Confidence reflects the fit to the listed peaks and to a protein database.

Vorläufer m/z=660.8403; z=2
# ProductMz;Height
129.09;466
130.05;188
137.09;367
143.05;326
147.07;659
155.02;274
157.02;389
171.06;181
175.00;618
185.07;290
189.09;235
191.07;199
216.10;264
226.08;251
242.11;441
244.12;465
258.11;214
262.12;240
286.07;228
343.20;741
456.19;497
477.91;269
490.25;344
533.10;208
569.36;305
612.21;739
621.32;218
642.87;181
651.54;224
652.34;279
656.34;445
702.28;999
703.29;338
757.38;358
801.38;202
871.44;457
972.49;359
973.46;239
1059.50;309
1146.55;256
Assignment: SSSSTNTSLLTSK[Label:13C(6)15N(2)] 0.99
PTMs: a heavy SILAC label on K13
Elemental formula: C46[13C]6H93N13[15N]2O24
Theoretical neutral mass: 1319.6660 Da
Precursor error: +0.0 ppm
Explained intensity: 55%
Order not shown by the fragments: none
Peak annotations:
- y1-H2O, 137.09
- a2, 147.07
- y1, 155.02
- b2-H2O, 157.02
- b2, 175.00
- y2, 242.11
- b3-H2O, 244.12
- b3, 262.12
- y3, 343.20
- y4, 456.19
- y9-H2O++, 477.91
- y5, 569.36
- precursor-H2O++, 651.54
- y6, 656.34
- y7, 757.38
- y8, 871.44
- y9, 972.49
- y9 iso1, 973.46
- y10, 1059.50
- y11, 1146.55

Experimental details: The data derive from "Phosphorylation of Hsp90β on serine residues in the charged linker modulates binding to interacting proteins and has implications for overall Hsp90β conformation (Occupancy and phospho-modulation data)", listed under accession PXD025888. The sample originates from Homo sapiens. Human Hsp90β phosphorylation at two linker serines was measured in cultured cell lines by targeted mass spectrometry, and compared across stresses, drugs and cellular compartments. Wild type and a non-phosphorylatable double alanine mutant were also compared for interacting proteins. Source instrument: Orbitrap Fusion. MS2 resolution: low (0.5 m/z tolerance).